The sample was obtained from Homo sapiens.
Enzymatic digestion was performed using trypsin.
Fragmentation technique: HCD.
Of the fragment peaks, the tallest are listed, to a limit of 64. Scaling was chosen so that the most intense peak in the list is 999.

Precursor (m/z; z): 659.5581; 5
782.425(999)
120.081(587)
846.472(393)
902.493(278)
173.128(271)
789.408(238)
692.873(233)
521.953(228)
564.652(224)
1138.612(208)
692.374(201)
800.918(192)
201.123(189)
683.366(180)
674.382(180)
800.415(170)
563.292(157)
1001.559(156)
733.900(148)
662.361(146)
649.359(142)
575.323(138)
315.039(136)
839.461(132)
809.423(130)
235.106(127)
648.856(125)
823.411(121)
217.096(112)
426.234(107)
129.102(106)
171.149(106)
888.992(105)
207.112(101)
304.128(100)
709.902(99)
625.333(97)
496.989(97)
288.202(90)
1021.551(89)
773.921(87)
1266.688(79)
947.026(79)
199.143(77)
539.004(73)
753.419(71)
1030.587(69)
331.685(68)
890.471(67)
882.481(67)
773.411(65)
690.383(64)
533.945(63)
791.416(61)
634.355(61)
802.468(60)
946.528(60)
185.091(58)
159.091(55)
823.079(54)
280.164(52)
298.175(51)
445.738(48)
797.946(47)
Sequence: KVVVTHWLADFSFSLPSIQHVIDSGLELR, 99%
Mods: none; Formula: C153H237N39O42; Monoisotopic mass: 3292.7608 Da; Error: -2.0 ppm; Intensity explained: 71%; Cleavages seen: 15 of 28; Source protein: ATP-dependent RNA helicase homolog DQX1 (DQX1, Q8TE96); Residues: 319-347
Annotated peaks: imm. F = 120.081, imm. W = 159.091, int(VV-CO) = 171.149, int(VT-CO) = 173.128, int(PS) = 185.091, int(VV) = 199.143, int(VT) = 201.123, int(FS-CO) = 207.112, int(FS-H2O) = 217.096, int(FS) = 235.106, int(SLP-H2O) = 280.164, y2+ = 288.202, int(SLP) = 298.175, int(PSIQ) = 426.234, y14+++ = 521.953, int(PSIQH) = 563.292, b10++ = 575.323, y11-NH3++ = 625.333, b11++ = 648.856, b11++ isotope = 649.359, int(PSIQHV) = 662.361, y6+ = 674.382, b12-H2O++ = 683.366, y12++ = 690.383, b12++ = 692.374, b12++ isotope = 692.873, y13++ = 733.900, y14++ = 782.425, y7+ = 789.408, b14-H2O++ = 800.415, b14-H2O++ isotope = 800.918, b14++ = 809.423, y16++ = 882.481, y8+ = 902.493, y9+ = 1001.559, y10+ = 1138.612, y11+ = 1266.688